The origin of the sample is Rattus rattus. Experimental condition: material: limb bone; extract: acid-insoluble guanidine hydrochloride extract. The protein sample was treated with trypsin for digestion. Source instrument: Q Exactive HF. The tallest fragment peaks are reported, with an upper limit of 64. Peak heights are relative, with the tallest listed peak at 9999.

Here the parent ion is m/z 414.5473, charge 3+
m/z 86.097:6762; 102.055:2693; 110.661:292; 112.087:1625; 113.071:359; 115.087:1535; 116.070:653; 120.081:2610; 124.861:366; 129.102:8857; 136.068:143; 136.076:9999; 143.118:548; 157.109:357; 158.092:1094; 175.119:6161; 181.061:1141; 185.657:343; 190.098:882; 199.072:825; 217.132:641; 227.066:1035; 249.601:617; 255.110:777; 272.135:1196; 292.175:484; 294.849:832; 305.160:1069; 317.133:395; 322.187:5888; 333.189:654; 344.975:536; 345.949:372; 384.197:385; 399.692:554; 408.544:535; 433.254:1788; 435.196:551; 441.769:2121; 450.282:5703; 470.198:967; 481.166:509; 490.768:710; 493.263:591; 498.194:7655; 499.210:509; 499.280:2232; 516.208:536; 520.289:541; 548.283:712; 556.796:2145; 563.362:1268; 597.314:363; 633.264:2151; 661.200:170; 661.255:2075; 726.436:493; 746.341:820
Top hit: EDDRYLKFR (99%)
Explained intensity: 73%; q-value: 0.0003; Neutral mass: 1240.620 Da
Ions assigned:
86.097,imm(L/I)
102.055,a1
112.087,imm(R-NH3)
120.081,imm(F)
136.076,imm(Y)
157.109,y1-H2O
158.092,y1-NH3
175.119,y1
217.132,y3-NH3++
227.066,b2-H2O
249.601,b4-H2O++
272.135,int. DR
294.849,y6+++
305.160,y2-NH3
322.187,y2
333.189,y7+++
408.544,prec-H2O+++
433.254,y3-NH3
435.196,int. DRY
441.769,y6++
450.282,y3
490.768,y7-NH3++
498.194,b4-H2O
499.280,y7++
516.208,b4
548.283,y8-NH3++
556.796,y8++
563.362,y4
661.255,b5-H2O
726.436,y5